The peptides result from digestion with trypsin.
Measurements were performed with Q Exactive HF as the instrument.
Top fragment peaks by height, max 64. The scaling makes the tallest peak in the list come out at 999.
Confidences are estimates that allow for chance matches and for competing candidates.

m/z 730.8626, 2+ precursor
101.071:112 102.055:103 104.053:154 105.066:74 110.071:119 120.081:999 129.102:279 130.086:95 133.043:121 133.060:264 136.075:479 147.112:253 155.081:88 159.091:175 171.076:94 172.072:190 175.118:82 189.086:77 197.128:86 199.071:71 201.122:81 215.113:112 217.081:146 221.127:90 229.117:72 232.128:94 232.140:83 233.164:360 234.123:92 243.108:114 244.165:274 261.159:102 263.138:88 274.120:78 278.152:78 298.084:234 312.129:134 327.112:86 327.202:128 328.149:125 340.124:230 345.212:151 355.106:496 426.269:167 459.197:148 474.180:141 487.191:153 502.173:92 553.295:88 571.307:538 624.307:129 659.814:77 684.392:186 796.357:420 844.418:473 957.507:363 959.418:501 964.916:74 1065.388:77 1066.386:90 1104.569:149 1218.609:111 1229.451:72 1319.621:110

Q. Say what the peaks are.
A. Imm-E at 102.06, Imm-F at 120.08, y_1-H2O at 129.10, y_1-NH3 at 130.09, Imm-C(cam) at 133.04, y_1 at 147.11, b_3 at 172.07, a_4 at 215.11, b_4 at 243.11, y_2 at 244.17, y_3-H2O at 327.20, PET internal at 328.15, b_5-NH3 at 340.12, y_3 at 345.21, b_6-NH3 at 487.19, y_5-H2O at 553.30, y_5 at 571.31, y_6 at 684.39, y_7 at 844.42, y_8 at 957.51, y_9 at 1104.57, y_10 at 1218.61

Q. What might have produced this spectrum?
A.
1. GGGANFLC(cam)LPETPK | confident